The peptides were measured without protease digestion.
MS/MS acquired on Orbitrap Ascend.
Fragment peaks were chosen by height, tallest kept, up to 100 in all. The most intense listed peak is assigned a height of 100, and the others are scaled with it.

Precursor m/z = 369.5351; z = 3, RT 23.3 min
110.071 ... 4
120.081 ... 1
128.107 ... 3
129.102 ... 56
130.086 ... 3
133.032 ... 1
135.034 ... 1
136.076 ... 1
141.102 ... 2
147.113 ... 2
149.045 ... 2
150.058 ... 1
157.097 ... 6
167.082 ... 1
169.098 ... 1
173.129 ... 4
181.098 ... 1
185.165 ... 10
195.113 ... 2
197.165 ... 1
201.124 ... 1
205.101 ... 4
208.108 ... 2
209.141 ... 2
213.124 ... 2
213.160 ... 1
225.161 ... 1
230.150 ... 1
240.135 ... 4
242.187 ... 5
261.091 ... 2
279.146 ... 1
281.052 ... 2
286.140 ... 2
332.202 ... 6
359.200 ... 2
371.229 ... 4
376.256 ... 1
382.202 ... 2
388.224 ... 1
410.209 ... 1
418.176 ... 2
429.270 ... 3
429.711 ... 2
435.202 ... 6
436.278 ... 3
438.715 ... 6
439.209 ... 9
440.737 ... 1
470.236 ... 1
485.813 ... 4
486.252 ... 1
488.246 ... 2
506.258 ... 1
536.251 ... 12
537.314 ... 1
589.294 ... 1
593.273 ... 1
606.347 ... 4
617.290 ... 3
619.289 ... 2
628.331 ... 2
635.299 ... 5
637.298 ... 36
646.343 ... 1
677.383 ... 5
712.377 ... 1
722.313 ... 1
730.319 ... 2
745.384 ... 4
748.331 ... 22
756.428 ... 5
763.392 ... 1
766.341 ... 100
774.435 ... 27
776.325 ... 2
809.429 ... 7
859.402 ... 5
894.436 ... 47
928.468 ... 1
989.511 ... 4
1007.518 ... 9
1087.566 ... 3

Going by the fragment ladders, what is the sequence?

At charge 3+, a precursor m/z of 369.5351 gives a neutral mass of 1105.583 Da.

With water plus a proton (19.018) as the starting point, the y ladder from the C-terminus reads:
y1 150.058: +131.040 = M
y3 435.202: +285.144 = a gap that fits E + R, or V + W (order open)
y4 536.251: +101.049 = T
y5 637.298: +101.047 = T
y6 766.341: +129.043 = E
y7 894.436: +128.095 = K
y8 1007.518: +113.082 = L/I
Remaining mass between the last y ion and MH+: 99.07 = V

From these steps alone: VLKETT[gap 285.144]M. Each L may be isoleucine.

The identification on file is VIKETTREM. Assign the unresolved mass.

Gap 285.144 -> RE (285.144)
Its calculated mass is 1105.580 Da, and the precursor gives 1105.583.

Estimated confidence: secure, 99%
Ions assigned: y1 150.058; a2 185.165; b2 213.160; internal IK 242.187; y2-H2O 261.091; internal IKE 371.229; y3-NH3 418.176; y3 435.202; y7-H2O^2 438.715; y7-NH3^2 439.209; internal ETTR 488.246; y4 536.251; y5-H2O 619.289; y5 637.298; y6-H2O 748.331; y6 766.341; y7 894.436; y8-H2O 989.511; y8 1007.518